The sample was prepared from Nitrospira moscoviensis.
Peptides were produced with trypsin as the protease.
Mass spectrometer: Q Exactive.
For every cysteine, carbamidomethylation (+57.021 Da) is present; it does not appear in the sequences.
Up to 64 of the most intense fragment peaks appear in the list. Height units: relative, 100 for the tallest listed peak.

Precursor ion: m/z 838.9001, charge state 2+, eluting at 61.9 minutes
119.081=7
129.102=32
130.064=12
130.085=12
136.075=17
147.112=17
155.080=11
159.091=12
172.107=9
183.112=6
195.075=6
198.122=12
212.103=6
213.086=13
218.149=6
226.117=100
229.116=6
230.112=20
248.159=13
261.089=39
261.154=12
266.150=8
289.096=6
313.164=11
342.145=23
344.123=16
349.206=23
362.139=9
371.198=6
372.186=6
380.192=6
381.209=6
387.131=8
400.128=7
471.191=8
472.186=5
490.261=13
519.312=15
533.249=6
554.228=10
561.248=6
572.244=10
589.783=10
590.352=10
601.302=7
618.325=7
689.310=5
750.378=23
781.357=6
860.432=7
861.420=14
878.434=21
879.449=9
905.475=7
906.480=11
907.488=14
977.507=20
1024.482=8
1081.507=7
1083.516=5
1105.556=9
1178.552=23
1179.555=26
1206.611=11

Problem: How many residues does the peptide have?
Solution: A total of 15 residues.

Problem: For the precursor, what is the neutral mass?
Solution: Subtract 1.00728 from the m/z and multiply the result by 2: 1675.786 Da.

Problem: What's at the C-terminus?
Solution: Lysine, symbol K.

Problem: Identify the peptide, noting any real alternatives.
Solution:
1. [Gln->pyro-Glu]-QVMETQVQCAGLTTK: 99%

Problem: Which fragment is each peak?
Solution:
m/z 147.112: y1
m/z 248.159: y2
m/z 349.206: y3
m/z 519.312: y5
m/z 590.352: y6
m/z 750.378: y7
m/z 878.434: y8
m/z 977.507: y9
m/z 1105.556: y10
m/z 1206.611: y11
m/z 342.145: b3
m/z 471.191: b4
m/z 572.244: b5
m/z 129.102: y1-18
m/z 130.085: y1-17
m/z 860.432: y8-18
m/z 861.420: y8-17
m/z 554.228: b5-18
m/z 781.357: b7-18
m/z 183.112: a2
m/z 289.096: internal CAG
m/z 362.139: internal MET